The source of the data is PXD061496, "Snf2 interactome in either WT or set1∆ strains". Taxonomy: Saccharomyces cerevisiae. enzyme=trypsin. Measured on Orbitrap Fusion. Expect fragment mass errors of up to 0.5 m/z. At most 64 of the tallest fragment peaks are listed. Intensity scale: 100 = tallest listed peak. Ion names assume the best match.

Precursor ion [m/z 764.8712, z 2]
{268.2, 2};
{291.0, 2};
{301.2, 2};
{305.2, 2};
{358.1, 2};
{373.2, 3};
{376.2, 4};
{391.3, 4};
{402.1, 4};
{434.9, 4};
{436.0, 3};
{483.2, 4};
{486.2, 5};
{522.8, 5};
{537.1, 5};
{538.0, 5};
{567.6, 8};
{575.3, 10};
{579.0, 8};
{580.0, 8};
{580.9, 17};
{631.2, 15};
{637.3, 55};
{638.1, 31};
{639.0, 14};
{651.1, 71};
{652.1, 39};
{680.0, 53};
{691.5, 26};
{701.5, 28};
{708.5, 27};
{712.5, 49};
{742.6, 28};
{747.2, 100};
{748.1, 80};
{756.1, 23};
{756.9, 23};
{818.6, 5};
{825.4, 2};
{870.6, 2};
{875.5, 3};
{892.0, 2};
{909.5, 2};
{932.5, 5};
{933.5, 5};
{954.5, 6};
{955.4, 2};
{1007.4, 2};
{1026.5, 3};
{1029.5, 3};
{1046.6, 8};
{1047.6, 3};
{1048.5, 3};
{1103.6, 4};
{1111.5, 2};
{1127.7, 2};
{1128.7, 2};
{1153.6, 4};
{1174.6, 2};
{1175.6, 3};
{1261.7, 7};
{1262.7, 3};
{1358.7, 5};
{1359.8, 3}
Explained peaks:
mz,ion
376.2,y3
575.3,y5
818.6,y7
932.5,y8
1046.6,y9
1174.6,y10
1261.7,y11
631.2,y11^2+
1358.7,y12
680.0,y12^2+
268.2,b2
483.2,b4
825.4,b7
954.5,b8
1153.6,b10
486.2,y4-H2O
1029.5,y9-NH3
579.0,y10-H2O^2+
756.1,precursor-H2O^2+
955.4,b8 iso1
1047.6,y9 iso1
1262.7,y11 iso1
1359.8,y12 iso1
Likeliest peptide: (+57.02)-LPSQNNNEAQQTK (highly likely, 85%); alternatively none of these (less likely, 15%)
Mods: carbamidomethylation on the N-terminus | Chemical formula: C61H101N21O25 | Share of listed intensity explained: 21% | Bonds covered: 9 of 12 | From protein: Small ribosomal subunit protein uS9m (MRPS9, P38120) | Position in protein: 68-80 | Organism: Saccharomyces cerevisiae | Neutral mass: 1527.728 Da